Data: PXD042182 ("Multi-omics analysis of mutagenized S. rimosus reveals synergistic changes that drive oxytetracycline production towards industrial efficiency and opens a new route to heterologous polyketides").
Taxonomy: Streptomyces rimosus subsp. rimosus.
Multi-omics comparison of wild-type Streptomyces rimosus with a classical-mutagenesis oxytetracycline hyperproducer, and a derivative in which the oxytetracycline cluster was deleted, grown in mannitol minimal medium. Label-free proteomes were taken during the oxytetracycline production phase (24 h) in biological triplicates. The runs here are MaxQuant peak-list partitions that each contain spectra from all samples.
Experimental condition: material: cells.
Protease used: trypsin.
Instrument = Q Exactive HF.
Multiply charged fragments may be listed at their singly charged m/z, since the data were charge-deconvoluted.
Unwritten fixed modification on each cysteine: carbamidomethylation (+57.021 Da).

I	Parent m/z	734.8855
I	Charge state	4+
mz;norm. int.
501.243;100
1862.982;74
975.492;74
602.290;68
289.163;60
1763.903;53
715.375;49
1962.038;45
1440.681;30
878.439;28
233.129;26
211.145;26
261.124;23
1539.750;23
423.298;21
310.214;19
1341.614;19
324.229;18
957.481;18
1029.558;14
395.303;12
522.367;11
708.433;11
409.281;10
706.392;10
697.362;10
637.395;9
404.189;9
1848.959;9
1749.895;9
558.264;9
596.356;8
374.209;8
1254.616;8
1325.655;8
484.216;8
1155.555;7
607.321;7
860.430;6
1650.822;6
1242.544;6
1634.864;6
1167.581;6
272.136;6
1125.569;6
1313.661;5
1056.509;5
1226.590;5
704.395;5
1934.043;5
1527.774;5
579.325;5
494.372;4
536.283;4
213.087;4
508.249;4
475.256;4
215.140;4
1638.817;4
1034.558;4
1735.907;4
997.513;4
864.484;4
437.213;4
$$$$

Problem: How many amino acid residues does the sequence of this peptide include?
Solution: Length: 27 residues.

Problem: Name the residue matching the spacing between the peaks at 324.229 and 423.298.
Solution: Delta = 99.069; match: valine (V) (residue mass 99.068).

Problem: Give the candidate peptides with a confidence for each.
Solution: LPLVVDASSCTLGIAHEVVPYLTPDNR
How sure: very high

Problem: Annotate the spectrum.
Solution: 289.163 [y2] | 404.189 [y3] | 501.243 [y4] | 602.290 [y5] | 715.375 [y6] | 878.439 [y7] | 975.492 [y8] | 211.145 [b2] | 324.229 [b3] | 423.298 [b4] | 522.367 [b5] | 637.395 [b6] | 708.433 [b7] | 1634.864 [b16] | 1763.903 [b17] | 1862.982 [b18] | 1962.038 [b19] | 272.136 [y2-NH3] | 484.216 [y4-NH3] | 697.362 [y6-H2O] | 860.430 [y7-H2O] | 957.481 [y8-H2O] | 864.484 [b9-H2O] | 1125.569 [b11-H2O] | 395.303 [a4] | 494.372 [a5] | 1735.907 [a17] | 1934.043 [a19] | 213.087 [int(PD)] | 215.140 [int(TL)] | 233.129 [int(PY-CO)] | 261.124 [int(PY)] | 310.214 [int(PLV)] | 374.209 [int(PYL)] | 409.281 [int(PLVV)] | 437.213 [int(AHEV)] | 475.256 [int(PYLT)]